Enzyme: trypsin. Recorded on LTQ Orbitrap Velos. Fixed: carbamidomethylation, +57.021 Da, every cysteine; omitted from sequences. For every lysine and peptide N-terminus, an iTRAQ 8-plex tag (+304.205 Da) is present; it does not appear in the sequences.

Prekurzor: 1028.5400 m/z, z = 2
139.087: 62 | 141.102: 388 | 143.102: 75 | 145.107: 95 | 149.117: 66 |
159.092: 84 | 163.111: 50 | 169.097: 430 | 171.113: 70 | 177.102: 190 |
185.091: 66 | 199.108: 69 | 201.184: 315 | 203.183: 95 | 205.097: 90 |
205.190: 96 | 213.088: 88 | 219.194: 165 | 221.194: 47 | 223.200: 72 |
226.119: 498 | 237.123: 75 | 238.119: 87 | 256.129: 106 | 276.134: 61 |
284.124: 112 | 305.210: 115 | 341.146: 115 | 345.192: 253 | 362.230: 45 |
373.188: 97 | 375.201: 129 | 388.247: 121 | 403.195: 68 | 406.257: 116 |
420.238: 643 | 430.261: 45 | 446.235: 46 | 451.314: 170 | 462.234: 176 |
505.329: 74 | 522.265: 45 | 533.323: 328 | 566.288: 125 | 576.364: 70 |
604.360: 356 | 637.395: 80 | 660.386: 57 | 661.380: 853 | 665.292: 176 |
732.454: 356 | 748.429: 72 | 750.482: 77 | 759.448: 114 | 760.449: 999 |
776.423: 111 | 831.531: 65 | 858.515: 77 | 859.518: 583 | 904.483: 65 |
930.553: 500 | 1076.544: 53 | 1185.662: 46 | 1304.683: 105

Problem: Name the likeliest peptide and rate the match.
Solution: DLAGVVAPTGFFDPAGFA 99%

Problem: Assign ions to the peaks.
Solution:
141.102 → internal-AP-CO
169.097 → internal-AP
171.113 → internal-VA
177.102 → internal-GF-CO
185.091 → internal-DP-CO
199.108 → internal-PT
205.097 → internal-GF
213.088 → internal-DP
226.119 → internal-PAG
237.123 → y(2)
238.119 → internal-PTG-H2O
256.129 → internal-PTG
276.134 → y(3)-H2O
284.124 → internal-DPA
305.210 → cleaved tag
341.146 → internal-DPAG
373.188 → internal-PAGF
403.195 → internal-PTGF
420.238 → b(1)
462.234 → y(5)
505.329 → a(2)
533.323 → b(2)
576.364 → a(3)
604.360 → b(3)
661.380 → b(4)
665.292 → internal-PTGFFD
732.454 → a(5)
760.449 → b(5)
859.518 → b(6)
930.553 → b(7)

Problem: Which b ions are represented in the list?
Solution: b1, b2, b3, b4, b5, b6 and b7.

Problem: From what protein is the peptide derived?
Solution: Protein fucoxanthin chlorophyll a/c protein (Lhcx2, B7FR60), residues 29 to 46.

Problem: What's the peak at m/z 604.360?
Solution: The peak at m/z 604.360 is the ion b(3), which here means the first 3 residues (DLA), charge 1+.

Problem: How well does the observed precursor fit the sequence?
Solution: Calc. m/z 1028.5383, error +1.7 ppm.